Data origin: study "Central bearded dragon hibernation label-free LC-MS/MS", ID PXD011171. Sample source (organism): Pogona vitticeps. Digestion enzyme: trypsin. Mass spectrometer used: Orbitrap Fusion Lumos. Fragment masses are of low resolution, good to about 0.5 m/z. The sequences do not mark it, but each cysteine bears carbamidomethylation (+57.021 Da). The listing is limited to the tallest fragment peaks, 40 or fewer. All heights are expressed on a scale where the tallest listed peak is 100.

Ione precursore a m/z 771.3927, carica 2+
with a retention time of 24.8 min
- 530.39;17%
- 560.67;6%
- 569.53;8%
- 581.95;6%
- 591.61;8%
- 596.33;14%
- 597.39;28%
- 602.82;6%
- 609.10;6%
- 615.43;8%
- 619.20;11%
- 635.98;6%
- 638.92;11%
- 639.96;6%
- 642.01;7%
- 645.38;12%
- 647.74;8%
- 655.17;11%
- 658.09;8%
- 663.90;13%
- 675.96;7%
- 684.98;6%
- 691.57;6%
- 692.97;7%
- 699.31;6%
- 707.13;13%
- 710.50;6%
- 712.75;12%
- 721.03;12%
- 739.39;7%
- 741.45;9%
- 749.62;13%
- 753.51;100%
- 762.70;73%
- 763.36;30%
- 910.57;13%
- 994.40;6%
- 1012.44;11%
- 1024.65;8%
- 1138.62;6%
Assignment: TNSTNNHKDKNLR
Estimated confidence: confident
Chemical formula: C61H104N24O23 | Explained intensity: 31% | Bond coverage: 7 of 12 | Precursor neutral mass: 1540.771 Da
Peak annotations:
- 762.70: precursor-H2O++
- 530.39: y4+
- 663.90: y11++
- 910.57: y7+
- 645.38: y5+
- 721.03: y12++
- 1012.44: b9+
- 1024.65: y8+
- 1138.62: y9+
- 994.40: b9-H2O+